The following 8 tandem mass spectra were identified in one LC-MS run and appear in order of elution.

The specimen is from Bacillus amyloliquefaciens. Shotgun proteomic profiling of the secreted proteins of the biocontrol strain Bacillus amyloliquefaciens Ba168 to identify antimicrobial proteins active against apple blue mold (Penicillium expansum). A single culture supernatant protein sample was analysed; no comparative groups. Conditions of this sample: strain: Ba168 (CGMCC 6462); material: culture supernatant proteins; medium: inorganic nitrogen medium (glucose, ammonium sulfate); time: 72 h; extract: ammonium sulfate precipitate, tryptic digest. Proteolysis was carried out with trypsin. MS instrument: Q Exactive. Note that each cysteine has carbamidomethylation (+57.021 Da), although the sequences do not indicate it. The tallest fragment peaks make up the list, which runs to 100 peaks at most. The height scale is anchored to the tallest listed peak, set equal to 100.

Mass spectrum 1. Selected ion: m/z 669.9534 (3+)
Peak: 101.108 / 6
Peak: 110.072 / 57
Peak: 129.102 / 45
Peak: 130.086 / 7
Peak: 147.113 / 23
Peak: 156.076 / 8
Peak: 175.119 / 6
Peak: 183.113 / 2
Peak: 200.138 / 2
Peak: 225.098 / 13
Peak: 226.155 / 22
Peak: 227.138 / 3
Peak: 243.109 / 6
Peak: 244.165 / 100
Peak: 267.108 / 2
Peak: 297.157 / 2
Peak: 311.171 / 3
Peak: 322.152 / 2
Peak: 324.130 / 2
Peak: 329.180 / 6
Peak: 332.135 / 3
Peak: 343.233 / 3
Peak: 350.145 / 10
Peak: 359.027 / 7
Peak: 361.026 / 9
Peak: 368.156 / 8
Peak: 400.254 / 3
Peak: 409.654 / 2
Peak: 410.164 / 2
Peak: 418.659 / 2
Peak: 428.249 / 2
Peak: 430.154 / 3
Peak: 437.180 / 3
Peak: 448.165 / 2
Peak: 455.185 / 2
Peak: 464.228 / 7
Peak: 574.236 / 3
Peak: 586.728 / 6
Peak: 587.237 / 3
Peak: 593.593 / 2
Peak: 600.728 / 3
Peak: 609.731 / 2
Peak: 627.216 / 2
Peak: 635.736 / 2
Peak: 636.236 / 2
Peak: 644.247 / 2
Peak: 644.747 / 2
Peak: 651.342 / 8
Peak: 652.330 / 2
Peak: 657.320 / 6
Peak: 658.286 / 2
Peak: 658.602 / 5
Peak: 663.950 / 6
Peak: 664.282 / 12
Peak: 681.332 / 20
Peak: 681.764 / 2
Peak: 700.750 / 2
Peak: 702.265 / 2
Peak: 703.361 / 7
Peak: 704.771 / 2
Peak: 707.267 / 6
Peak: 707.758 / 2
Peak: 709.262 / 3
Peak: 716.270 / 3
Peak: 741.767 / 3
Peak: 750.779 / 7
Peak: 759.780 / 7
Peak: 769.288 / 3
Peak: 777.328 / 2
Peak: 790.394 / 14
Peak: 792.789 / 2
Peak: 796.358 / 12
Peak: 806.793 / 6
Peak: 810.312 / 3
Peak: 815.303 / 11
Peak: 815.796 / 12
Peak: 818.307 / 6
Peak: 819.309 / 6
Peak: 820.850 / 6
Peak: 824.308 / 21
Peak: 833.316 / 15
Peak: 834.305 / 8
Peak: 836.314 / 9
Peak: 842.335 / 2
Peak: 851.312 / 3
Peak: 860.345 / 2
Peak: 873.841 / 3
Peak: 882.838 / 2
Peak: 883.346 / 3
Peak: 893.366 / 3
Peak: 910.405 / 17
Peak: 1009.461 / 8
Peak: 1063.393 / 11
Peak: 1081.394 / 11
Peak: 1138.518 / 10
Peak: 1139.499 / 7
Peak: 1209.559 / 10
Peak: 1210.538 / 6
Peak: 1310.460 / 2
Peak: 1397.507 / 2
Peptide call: ETHSHEDMNHSGSSEVPK
Assignment confidence: 99%
Also possible: none found
Theoretical neutral mass: 2006.8388 Da; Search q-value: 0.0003; Stretches of unproven order: E1-H3, H5-D7, M8-N9, S13-E15
What each peak is: 101.108 is imm K, 110.072 is imm H, 129.102 is y1-H2O, 130.086 is y1-NH3, 147.113 is y1, 225.098 is int HS, 226.155 is y2-H2O, 227.138 is y2-NH3, 244.165 is y2, 267.108 is int HE, 343.233 is y3, 350.145 is b3-H2O, 368.156 is b3, 409.654 is b7-H2O²⁺, 418.659 is b7²⁺, 437.180 is b4-H2O, 455.185 is b4, 464.228 is y9²⁺, 574.236 is b5-H2O, 600.728 is b10-H2O²⁺, 609.731 is b10²⁺, 644.247 is b11-H2O²⁺, 644.747 is b11-H2O²⁺ 13C, 663.950 is precursor-H2O³⁺, 664.282 is precursor-NH3³⁺, 681.764 is b12²⁺, 703.361 is y7, 716.270 is b13-H2O²⁺, 759.780 is b14-H2O²⁺, 777.328 is y14²⁺, 790.394 is y8, 818.307 is b7-H2O, 819.309 is b7-H2O 13C, 820.850 is y15²⁺, 824.308 is b15-H2O²⁺, 833.316 is b15²⁺, 836.314 is b7, 873.841 is b16-H2O²⁺, 882.838 is b16²⁺, 883.346 is b16²⁺ 13C, 1063.393 is b9-H2O, 1081.394 is b9

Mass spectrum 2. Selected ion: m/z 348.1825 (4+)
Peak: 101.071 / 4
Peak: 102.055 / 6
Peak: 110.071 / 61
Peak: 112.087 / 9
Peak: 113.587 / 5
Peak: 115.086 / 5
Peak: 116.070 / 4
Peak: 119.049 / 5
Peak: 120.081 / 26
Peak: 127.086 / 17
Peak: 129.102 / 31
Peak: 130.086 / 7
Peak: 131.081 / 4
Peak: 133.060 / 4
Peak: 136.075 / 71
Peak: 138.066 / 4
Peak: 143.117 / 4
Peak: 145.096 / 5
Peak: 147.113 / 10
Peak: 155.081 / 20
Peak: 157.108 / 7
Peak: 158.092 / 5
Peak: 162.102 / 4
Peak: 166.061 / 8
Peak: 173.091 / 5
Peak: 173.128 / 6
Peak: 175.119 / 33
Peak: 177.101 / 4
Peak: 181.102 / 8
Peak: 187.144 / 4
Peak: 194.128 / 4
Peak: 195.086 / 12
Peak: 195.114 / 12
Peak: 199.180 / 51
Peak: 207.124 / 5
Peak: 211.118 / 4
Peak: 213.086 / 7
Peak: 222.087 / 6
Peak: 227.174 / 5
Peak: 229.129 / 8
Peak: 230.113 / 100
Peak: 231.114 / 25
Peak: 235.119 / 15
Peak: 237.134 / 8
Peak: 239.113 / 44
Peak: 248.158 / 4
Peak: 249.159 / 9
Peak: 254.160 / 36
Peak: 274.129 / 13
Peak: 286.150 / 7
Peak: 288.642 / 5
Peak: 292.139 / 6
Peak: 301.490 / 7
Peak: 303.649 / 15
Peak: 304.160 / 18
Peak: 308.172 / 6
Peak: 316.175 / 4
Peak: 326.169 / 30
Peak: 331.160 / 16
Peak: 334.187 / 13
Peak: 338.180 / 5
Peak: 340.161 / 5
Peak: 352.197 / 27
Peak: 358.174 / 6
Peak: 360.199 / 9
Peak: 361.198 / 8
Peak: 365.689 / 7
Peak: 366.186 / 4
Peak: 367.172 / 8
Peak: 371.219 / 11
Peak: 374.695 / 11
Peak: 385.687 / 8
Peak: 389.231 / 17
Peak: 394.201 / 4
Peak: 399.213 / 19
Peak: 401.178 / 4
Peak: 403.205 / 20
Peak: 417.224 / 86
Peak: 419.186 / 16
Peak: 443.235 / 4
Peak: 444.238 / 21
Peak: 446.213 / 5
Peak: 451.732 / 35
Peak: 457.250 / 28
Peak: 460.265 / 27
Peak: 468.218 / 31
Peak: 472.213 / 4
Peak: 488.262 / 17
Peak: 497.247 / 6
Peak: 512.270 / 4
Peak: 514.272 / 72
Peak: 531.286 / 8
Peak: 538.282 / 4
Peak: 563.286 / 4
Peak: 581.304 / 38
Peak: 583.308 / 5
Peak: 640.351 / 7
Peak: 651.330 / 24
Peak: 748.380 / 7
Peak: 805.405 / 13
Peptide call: RPYAPGPHGPGQR
Assignment confidence: 99%
Also possible: none found
Theoretical neutral mass: 1388.7062 Da; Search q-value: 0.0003; Stretches of unproven order: R1-P2, G11-Q12
What each peak is: 101.071 is imm Q, 110.071 is imm H, 112.087 is imm R-NH3, 127.086 is int PG-CO, 136.075 is imm Y, 155.081 is int PG, 157.108 is y1-H2O, 158.092 is y1-NH3, 175.119 is y1, 195.086 is int HG, 207.124 is int PH-CO, 229.129 is y4²⁺, 235.119 is int PH, 237.134 is b2-NH3, 254.160 is b2, 286.150 is y2-NH3, 292.139 is int GPH, 301.490 is y9³⁺, 326.169 is y6²⁺, 340.161 is int GPGQ, 360.199 is y3, 366.186 is y7-NH3²⁺, 374.695 is y7²⁺, 389.231 is a3, 399.213 is b3-H2O, 403.205 is y8²⁺, 417.224 is b3, 446.213 is int PGPHG, 451.732 is y9²⁺, 457.250 is y4, 460.265 is a4, 488.262 is b4, 497.247 is y5-NH3, 514.272 is y5, 651.330 is y6, 748.380 is y7, 805.405 is y8

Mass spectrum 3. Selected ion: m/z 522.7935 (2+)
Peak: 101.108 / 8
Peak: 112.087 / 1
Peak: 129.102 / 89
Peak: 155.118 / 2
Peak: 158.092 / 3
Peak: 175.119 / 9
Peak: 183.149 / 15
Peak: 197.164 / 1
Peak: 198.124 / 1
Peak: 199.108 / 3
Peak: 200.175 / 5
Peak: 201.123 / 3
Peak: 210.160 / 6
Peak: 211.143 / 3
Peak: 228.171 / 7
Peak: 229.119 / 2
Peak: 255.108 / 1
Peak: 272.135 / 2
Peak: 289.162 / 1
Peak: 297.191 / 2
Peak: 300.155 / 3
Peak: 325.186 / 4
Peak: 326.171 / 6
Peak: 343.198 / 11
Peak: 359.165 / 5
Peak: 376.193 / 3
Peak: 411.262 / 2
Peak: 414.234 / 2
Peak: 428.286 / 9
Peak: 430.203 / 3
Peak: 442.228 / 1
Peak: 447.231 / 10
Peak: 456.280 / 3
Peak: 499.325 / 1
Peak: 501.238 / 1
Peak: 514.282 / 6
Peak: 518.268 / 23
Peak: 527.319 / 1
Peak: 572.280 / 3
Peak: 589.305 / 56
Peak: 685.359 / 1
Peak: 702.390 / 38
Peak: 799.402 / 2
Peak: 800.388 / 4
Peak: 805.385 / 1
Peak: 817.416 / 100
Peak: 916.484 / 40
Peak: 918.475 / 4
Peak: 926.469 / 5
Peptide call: KVDIAAASNR
Assignment confidence: 99%
Also possible: none found
Theoretical neutral mass: 1043.5724 Da; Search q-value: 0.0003; Stretches of unproven order: none
What each peak is: 101.108 is a1, 112.087 is imm R-NH3, 158.092 is y1-NH3, 175.119 is y1, 200.175 is a2, 201.123 is int DI-CO, 210.160 is b2-H2O, 211.143 is b2-NH3, 228.171 is b2, 229.119 is int DI, 272.135 is y2-NH3, 289.162 is y2, 300.155 is int DIA, 325.186 is b3-H2O, 326.171 is b3-NH3, 343.198 is b3, 359.165 is y3-NH3, 376.193 is y3, 428.286 is a4, 430.203 is y4-NH3, 447.231 is y4, 456.280 is b4, 499.325 is a5, 501.238 is y5-NH3, 514.282 is precursor-NH3²⁺, 518.268 is y5, 527.319 is b5, 572.280 is y6-NH3, 589.305 is y6, 685.359 is y7-NH3, 702.390 is y7, 799.402 is y8-H2O, 800.388 is y8-NH3, 817.416 is y8, 916.484 is y9

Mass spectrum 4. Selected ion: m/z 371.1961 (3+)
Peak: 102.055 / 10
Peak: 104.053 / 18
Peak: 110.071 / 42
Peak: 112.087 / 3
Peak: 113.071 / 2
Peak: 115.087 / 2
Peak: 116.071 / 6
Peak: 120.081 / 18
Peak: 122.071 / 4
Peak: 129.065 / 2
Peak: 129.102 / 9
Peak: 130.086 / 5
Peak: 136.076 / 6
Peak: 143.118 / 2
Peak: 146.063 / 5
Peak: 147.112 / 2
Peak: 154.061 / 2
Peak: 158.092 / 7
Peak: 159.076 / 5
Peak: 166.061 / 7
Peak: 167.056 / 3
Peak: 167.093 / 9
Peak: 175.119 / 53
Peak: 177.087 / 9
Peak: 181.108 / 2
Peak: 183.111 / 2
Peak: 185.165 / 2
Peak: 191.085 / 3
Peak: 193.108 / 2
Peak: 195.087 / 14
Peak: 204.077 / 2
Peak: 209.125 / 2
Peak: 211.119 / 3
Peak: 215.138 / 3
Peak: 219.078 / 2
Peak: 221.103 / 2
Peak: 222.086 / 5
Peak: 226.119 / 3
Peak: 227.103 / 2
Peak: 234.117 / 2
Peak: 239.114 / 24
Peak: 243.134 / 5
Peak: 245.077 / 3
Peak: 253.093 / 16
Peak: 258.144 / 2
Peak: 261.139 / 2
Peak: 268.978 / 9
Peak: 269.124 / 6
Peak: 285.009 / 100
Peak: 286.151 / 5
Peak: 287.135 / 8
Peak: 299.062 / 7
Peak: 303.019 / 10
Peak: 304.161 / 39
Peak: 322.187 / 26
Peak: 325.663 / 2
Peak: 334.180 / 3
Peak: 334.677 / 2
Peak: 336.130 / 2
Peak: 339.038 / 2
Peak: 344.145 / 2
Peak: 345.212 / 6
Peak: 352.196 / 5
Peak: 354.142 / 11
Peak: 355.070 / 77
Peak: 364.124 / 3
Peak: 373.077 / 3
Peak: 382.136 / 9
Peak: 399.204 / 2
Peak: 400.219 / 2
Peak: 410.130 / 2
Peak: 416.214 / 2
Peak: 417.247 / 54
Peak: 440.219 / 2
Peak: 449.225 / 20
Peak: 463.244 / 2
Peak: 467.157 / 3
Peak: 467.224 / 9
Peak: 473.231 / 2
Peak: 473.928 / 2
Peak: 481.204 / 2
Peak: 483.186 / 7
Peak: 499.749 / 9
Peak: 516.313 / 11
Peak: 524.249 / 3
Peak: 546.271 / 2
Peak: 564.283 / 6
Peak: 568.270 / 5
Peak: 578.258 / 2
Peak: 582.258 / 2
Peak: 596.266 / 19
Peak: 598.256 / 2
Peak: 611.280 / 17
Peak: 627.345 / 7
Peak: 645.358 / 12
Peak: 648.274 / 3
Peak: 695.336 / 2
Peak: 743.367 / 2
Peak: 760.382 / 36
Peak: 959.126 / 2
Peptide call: LTHDEVIER
Assignment confidence: 99%
Also possible: none found
Theoretical neutral mass: 1110.5669 Da; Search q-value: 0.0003; Stretches of unproven order: none
What each peak is: 102.055 is imm E, 110.071 is imm H, 112.087 is imm R-NH3, 158.092 is y1-NH3, 175.119 is y1, 209.125 is y3²⁺, 215.138 is b2, 234.117 is b4²⁺, 286.151 is y2-H2O, 287.135 is y2-NH3, 304.161 is y2, 336.130 is int THD-H2O, 344.145 is int DEV, 352.196 is b3, 354.142 is int THD, 364.124 is int HDE-H2O, 382.136 is int HDE, 400.219 is y3-NH3, 417.247 is y3, 440.219 is y7-H2O²⁺, 449.225 is y7²⁺, 467.224 is b4, 481.204 is int HDEV, 483.186 is int THDE, 499.749 is y8²⁺, 516.313 is y4, 568.270 is a5, 578.258 is b5-H2O, 596.266 is b5, 627.345 is y5-H2O, 645.358 is y5, 695.336 is b6, 760.382 is y6

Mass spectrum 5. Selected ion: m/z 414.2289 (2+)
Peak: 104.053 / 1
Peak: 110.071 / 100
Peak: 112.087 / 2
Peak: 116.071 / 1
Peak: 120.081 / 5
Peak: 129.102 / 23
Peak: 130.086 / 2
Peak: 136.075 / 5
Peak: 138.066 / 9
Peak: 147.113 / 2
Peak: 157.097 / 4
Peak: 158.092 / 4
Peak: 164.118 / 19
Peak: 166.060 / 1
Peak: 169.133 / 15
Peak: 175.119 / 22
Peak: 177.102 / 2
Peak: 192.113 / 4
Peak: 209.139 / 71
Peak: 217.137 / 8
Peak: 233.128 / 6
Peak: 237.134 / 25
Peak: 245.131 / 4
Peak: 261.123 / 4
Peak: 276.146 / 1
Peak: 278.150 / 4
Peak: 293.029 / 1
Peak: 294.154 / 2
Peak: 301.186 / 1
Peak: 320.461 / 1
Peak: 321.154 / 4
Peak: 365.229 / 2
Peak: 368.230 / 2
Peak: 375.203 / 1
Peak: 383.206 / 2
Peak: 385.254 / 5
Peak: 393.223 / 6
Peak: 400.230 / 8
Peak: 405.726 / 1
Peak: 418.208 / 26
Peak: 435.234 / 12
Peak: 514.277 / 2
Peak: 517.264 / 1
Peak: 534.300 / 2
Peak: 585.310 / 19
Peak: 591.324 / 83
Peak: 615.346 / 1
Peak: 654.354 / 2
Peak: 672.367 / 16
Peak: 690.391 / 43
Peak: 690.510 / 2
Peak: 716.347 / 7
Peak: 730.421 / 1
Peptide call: HVGVPYR
Assignment confidence: 99%
Also possible: none found
Theoretical neutral mass: 826.4450 Da; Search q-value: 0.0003; Stretches of unproven order: P5-Y6
What each peak is: 110.071 is imm H, 112.087 is imm R-NH3, 129.102 is int VG-CO, 136.075 is imm Y, 157.097 is int VG, 158.092 is y1-NH3, 175.119 is y1, 209.139 is a2, 233.128 is int PY-CO, 237.134 is b2, 261.123 is int PY, 276.146 is b3-H2O, 294.154 is b3, 321.154 is y2-NH3, 365.229 is a4, 393.223 is b4, 418.208 is y3-NH3, 435.234 is y3, 534.300 is y4, 591.324 is y5, 690.391 is y6

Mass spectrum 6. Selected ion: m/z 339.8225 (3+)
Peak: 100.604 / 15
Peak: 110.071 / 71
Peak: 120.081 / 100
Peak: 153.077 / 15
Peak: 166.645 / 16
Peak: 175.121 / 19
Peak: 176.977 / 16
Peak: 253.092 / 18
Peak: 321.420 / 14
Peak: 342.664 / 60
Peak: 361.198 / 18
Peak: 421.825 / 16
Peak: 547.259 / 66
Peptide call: AFDHGEWR
Assignment confidence: 99%
Also possible: none found
Theoretical neutral mass: 1016.4464 Da; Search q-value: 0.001; Stretches of unproven order: A1-D3, G5-E6
What each peak is: 110.071 is imm H, 120.081 is imm F, 175.121 is y1, 253.092 is int DH, 342.664 is y5²⁺, 361.198 is y2, 547.259 is y4

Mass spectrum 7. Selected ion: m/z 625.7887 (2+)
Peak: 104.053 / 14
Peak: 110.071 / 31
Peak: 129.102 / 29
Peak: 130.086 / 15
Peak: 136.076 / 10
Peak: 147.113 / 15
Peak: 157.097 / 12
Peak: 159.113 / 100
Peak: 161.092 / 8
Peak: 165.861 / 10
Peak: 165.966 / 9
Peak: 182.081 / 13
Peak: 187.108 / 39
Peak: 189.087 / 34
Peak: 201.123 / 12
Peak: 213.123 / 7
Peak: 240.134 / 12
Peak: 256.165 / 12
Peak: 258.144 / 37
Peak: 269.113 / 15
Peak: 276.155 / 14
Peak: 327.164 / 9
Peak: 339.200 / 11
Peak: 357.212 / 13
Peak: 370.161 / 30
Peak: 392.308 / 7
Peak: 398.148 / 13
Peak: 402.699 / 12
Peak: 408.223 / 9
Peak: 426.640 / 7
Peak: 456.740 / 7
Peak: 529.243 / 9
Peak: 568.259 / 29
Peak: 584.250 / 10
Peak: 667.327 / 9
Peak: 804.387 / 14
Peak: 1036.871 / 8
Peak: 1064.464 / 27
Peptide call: SVMEHVYEEK
Assignment confidence: 99%
Also possible: none found
Theoretical neutral mass: 1249.5649 Da; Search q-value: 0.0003; Stretches of unproven order: S1-V2, M3-E4, Y7-E8
What each peak is: 104.053 is imm M, 110.071 is imm H, 129.102 is y1-H2O, 130.086 is y1-NH3, 136.076 is imm Y, 147.113 is y1, 159.113 is a2, 187.108 is b2, 258.144 is y2-H2O, 276.155 is y2, 398.148 is int MEH, 402.699 is y6²⁺, 529.243 is int EHVY, 568.259 is y4, 584.250 is b5, 667.327 is y5, 804.387 is y6, 1064.464 is y8

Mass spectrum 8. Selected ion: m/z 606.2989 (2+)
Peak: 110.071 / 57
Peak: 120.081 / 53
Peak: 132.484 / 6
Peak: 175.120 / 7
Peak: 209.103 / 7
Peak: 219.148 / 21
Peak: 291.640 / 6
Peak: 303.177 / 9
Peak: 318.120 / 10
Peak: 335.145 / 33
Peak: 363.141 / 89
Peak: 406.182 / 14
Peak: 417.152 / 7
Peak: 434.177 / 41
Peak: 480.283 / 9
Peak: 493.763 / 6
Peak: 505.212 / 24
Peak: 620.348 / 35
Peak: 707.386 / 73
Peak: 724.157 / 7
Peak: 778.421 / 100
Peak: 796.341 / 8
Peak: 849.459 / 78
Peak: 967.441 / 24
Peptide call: (pyro)-QNHAASGFLAGR
Assignment confidence: 99%
Also possible: none found
Theoretical neutral mass: 1210.5843 Da; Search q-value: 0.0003; Stretches of unproven order: Q1-N2, G7-F8, A10-G11
What each peak is: 110.071 is imm H, 120.081 is imm F, 175.120 is y1, 209.103 is int HA, 303.177 is y3, 335.145 is a3, 363.141 is b3, 406.182 is a4, 417.152 is b4-NH3, 434.177 is b4, 493.763 is y10²⁺, 505.212 is b5, 620.348 is y6, 707.386 is y7, 778.421 is y8, 796.341 is b8, 849.459 is y9